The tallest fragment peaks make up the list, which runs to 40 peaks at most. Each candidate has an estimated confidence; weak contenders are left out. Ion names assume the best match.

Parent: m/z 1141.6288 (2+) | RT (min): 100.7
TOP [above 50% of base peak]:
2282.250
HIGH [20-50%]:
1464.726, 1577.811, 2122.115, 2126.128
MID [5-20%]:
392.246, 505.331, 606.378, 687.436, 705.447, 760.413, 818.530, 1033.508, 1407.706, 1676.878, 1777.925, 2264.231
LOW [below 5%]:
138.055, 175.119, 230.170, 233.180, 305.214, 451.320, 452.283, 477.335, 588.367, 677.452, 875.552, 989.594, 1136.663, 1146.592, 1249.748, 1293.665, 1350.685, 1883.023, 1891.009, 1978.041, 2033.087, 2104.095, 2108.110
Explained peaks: 2282.25 parent, 1464.73 y15, 1577.81 y16, 705.45 b4, 606.38 b3, 818.53 b5, 1777.93 y18, 392.25 b1, 505.33 b2, 1676.88 y17, 1407.71 y14, 1033.51 y10, 687.44 b4-H2O, 760.41 y7, 305.21 cleaved tag, 1891.01 y19, 1146.59 y11, 989.59 b8, 677.45 a4, 1136.66 b9, 1350.69 y13, 875.55 b6, 1249.75 b10, 477.34 a2, 588.37 b3-H2O, 1293.67 y12, 175.12 y1
Top candidate: (tmtpro)-SITVIGGGFLGSELAC(cam)ALGR, secure, 99%
Mods: a TMTpro tag on the N-terminus and carbamidomethylation on C16
Molecular formula: C94[13C]7H169N25[15N]2O30S
Monoisotopic mass: 2281.2425 Da
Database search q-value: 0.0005
Taxon: Rattus norvegicus
Order not fixed by the main ion series: G11-E13, L14-G19

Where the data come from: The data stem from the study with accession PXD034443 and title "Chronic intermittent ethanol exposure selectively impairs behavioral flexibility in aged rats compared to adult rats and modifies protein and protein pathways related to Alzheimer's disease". Sample from Rattus norvegicus. Proteolytic enzyme: trypsin. Measured on Q Exactive HF.